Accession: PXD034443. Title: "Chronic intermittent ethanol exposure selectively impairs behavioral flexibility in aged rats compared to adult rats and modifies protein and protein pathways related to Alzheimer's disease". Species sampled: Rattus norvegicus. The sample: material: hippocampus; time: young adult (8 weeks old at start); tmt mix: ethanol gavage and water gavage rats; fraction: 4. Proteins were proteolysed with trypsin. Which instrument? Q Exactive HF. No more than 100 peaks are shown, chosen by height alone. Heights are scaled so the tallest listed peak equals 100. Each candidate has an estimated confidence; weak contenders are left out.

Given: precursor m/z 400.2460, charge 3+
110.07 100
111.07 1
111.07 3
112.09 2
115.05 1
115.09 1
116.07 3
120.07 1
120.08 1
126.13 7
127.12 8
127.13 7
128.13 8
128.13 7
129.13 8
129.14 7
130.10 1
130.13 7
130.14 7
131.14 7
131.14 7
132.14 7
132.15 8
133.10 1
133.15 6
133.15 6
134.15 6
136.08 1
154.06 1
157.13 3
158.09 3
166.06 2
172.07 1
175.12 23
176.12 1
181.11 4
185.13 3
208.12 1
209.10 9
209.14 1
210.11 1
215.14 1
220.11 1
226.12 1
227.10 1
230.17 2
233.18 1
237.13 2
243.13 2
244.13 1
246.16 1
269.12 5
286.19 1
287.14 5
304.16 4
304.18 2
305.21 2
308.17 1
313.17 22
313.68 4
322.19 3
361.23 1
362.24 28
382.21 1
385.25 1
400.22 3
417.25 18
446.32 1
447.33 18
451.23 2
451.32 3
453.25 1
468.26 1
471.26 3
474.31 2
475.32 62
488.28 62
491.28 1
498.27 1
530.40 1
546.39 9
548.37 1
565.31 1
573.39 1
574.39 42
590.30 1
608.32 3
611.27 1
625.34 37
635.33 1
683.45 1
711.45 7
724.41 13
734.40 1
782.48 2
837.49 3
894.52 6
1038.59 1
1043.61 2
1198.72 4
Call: [+304.2071]-GLVHALER
P(correct): 0.99
Precursor error: +0.6 ppm | Explained intensity: 91% | Backbone bonds with an ion: 7 of 7 | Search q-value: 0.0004 | Source protein: Mitotic arrest deficient 1 like 1 (Mad1l1, A0A8I6A596) | Location: 622-629 | Taxon: Rattus norvegicus | Stretches of unproven order: none
Assignments: 175.12 = y1, 304.16 = y2, 417.25 = y3, 488.28 = y4, 625.34 = y5, 313.17 = y5^2+, 724.41 = y6, 837.49 = y7, 362.24 = b1, 475.32 = b2, 574.39 = b3, 711.45 = b4, 782.48 = b5, 158.09 = y1-17, 287.14 = y2-17, 471.26 = y4-17, 608.32 = y5-17, 447.33 = a2, 546.39 = a3, 683.45 = a4, 1198.72 = prec, 157.13 = internal AL-28, 181.11 = internal HA-28, 185.13 = internal AL, 209.10 = internal HA, 209.14 = internal VH-28, 215.14 = internal LE-28, 237.13 = internal VH, 243.13 = internal LE, 308.17 = internal VHA, 322.19 = internal HAL, 451.23 = internal HALE, 110.07 = Imm-H, 112.09 = Imm-R-17, 305.21 = cleaved tag, 126.13 = tag reporter, 127.12 = tag reporter, 127.13 = tag reporter, 128.13 = tag reporter, 128.13 = tag reporter, 129.13 = tag reporter, 129.14 = tag reporter, 130.13 = tag reporter, 130.14 = tag reporter, 131.14 = tag reporter, 131.14 = tag reporter, 132.14 = tag reporter, 132.15 = tag reporter, 133.15 = tag reporter, 133.15 = tag reporter, 134.15 = tag reporter, 111.07 = Imm-H iso1, 176.12 = y1 iso1, 210.11 = internal HA iso1, 313.68 = y5^2+ iso1